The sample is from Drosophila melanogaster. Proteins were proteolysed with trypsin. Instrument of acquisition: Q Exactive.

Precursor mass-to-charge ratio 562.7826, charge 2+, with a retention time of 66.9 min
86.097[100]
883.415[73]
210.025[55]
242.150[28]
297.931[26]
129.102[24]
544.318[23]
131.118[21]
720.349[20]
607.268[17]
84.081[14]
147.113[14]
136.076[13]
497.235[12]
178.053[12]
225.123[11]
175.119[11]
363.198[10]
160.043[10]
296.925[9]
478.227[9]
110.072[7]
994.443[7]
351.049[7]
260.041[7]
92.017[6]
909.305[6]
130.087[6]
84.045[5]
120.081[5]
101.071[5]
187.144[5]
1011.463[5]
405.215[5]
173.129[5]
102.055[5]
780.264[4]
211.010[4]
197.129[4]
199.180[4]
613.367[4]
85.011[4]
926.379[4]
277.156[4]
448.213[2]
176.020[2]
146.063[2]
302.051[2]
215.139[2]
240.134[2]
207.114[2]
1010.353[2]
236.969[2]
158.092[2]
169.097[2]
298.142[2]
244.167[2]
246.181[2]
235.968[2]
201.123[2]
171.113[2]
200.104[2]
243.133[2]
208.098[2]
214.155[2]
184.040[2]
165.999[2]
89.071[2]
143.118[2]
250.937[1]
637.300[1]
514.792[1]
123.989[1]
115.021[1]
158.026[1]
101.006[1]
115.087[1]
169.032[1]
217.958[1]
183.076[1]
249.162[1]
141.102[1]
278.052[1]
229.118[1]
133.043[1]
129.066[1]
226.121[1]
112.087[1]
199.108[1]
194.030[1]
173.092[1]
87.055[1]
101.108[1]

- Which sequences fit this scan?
    IQYLEDSTR, 99%

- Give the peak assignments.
  86.097 -> imm. L/I, 883.415 -> y7, 242.150 -> b2, 720.349 -> y6, 607.268 -> y5, 136.076 -> imm. Y, 497.235 -> y8-18^2+, 225.123 -> b2-17, 175.119 -> y1, 363.198 -> y3, 478.227 -> y4, 994.443 -> y8-17, 84.045 -> imm. E-18, 101.071 -> imm. Q, 1011.463 -> y8, 405.215 -> b3, 102.055 -> imm. E, 277.156 -> internal YL, 215.139 -> internal LE-28, 158.092 -> y1-17, 243.133 -> internal LE, 214.155 -> a2, 249.162 -> internal YL-28, 112.087 -> imm. R-17

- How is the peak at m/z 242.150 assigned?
  m/z 242.150 represents b2, namely the first 2 residues (IQ), charge 1+.

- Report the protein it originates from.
  Titin (sls, Q9I7U4), residues 1401 to 1409.